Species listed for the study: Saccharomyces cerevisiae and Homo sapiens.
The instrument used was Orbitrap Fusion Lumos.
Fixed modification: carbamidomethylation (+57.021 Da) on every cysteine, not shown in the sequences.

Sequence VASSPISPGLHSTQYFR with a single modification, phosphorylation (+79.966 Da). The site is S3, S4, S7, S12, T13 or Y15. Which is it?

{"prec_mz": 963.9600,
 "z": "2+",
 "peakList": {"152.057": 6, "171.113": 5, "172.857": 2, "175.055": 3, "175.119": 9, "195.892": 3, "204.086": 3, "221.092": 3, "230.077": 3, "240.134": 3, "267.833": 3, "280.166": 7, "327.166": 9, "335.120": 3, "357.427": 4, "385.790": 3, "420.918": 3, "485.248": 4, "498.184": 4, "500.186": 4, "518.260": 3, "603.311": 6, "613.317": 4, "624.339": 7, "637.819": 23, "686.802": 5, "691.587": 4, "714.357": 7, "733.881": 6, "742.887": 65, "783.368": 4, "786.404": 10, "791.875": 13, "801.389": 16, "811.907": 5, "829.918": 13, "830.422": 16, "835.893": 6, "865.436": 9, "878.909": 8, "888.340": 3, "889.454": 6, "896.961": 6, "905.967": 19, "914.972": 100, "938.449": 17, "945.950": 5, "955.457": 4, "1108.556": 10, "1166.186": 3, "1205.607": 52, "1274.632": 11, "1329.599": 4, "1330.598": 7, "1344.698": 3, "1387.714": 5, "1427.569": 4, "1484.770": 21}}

Site = S7; peptide = VASSPIS[+79.9663]PGLHSTQYFR. A fit to y11(2+) at 686.802 and y13(2+) at 791.875 is obtained with S7 and not with S4. S7, not S3, is consistent with y11(2+) at 686.802 and y13(2+) at 791.875. Evidence: y6 at 801.389, y7 at 938.449 and y10 at 1205.607. Fits S7. Does not fit S12.

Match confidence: 0.99
Peak labels: y1 175.119, y3 485.248, y5 714.357, y6 801.389, y7 938.449, y9 1108.556, y10 1205.607, y10(2+) 603.311, y11(2+) 686.802, y13(2+) 791.875, y15(2+) 878.909, b2 171.113, y11-H3PO4 1274.632, y11-H3PO4(2+) 637.819, y12-H3PO4 1387.714, y13-H3PO4 1484.770, y13-H3PO4(2+) 742.887, y14-H3PO4(2+) 786.404, y15-H3PO4(2+) 829.918, y16-H3PO4(2+) 865.436, b3-H2O 240.134, b4-H2O 327.166, b7-H3PO4 624.339, b14-H3PO4 1344.698, precursor-H3PO4(2+) 914.972, y15-H3PO4(2+)+i 830.422